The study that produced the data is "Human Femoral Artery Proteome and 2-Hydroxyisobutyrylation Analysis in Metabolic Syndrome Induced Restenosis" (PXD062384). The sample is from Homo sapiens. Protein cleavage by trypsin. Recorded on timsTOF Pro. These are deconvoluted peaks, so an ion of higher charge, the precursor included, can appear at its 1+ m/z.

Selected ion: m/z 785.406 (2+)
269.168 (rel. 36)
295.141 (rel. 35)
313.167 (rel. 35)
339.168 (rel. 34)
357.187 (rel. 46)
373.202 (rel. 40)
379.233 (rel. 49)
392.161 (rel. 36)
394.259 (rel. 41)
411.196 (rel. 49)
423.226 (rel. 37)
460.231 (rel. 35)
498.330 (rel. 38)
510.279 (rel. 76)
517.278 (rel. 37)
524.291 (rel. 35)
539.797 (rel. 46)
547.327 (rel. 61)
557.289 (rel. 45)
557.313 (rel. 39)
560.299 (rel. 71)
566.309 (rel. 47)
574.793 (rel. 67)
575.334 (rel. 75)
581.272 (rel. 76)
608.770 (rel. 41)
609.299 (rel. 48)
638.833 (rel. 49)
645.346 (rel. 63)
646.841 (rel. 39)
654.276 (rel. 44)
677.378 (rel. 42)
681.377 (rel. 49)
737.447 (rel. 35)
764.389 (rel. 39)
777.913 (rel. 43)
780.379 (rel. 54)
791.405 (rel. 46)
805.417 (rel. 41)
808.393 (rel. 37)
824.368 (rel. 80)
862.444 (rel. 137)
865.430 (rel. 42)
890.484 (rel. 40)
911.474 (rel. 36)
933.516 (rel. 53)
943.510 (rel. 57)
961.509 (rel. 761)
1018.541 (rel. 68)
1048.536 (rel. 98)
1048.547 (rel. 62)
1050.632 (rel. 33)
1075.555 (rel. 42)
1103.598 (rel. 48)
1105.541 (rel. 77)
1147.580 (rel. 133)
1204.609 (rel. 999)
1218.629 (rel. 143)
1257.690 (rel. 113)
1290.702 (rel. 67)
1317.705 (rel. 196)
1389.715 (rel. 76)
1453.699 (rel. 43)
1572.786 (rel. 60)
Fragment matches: 1204.609 = b12 | 961.509 = b10 | 1317.705 = b13 | 862.444 = b9 | 1147.580 = b11 | 575.334 = b6 | 943.510 = b10-H2O | 933.516 = a10 | 609.299 = y5 | 791.405 = b8 | 557.313 = b6-H2O | 423.226 = y4
Peptide matches:
1. GPLLGHTDAVWGLAY (0.99)
Formula: C74H108N18O20
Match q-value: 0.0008
Protein: Striatin (STRN, O43815)
Protein's organism: Homo sapiens
Precursor neutral mass: 1568.797 Da
Peptide ends: one end was not made by the enzyme